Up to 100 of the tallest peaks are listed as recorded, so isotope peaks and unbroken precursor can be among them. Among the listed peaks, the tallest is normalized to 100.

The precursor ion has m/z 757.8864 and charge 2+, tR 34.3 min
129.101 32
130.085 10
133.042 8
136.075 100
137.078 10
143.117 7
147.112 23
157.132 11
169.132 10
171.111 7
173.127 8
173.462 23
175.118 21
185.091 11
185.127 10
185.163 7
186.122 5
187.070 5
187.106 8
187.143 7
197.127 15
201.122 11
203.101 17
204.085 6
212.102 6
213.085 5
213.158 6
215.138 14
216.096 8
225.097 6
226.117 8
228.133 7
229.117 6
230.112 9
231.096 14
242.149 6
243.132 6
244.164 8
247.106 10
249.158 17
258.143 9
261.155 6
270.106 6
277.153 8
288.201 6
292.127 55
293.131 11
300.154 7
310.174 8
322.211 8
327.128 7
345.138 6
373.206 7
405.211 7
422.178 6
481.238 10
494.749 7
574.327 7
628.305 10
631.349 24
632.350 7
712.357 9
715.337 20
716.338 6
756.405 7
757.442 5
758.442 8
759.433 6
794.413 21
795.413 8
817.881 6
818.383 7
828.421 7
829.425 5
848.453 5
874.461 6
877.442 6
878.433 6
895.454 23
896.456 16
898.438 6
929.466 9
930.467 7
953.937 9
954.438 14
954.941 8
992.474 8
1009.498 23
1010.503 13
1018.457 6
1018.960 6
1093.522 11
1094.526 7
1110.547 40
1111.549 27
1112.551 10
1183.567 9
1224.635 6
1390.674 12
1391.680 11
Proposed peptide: GAYITNTYGANTLR (0.99)
Mods: none | Formula: C66H103N19O22 | Calculated mass: 1513.7525 Da | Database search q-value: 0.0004 | Measured neutral mass: 1513.758 Da | Order not shown by the fragments: G1-Y3, A10-T12
Fragment matches:
m/z 136.08: imm(Y)
m/z 292.13: b3
m/z 1110.55: y10
m/z 1111.55: y10 M+1
m/z 631.35: y6
m/z 1009.50: y9
m/z 895.45: y8
m/z 175.12: y1
m/z 794.41: y7
m/z 896.46: y8 M+1
m/z 1010.50: y9 M+1
m/z 1093.52: y10-17
m/z 293.13: b3 M+1
m/z 137.08: imm(Y) M+1
m/z 1112.55: y10 M+2
m/z 795.41: y7 M+1
m/z 992.47: y9-17
m/z 574.33: y5
m/z 632.35: y6 M+1
m/z 405.21: b4
m/z 1094.53: y10-17 M+1
m/z 288.20: y2
m/z 877.44: y8-18
m/z 878.43: y8-17

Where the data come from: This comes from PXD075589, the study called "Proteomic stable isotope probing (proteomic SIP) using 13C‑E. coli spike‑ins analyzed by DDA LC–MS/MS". Sample conditions: organism: mouse gut microbiome with Escherichia coli spike-in; material: feces peptides spiked with E. coli peptides; treatment: 13C-labeled E. coli peptide spike-in; dose: 50 atom% 13C. Proteins were proteolysed with trypsin. How were the spectra acquired? On Orbitrap Fusion, using HCD.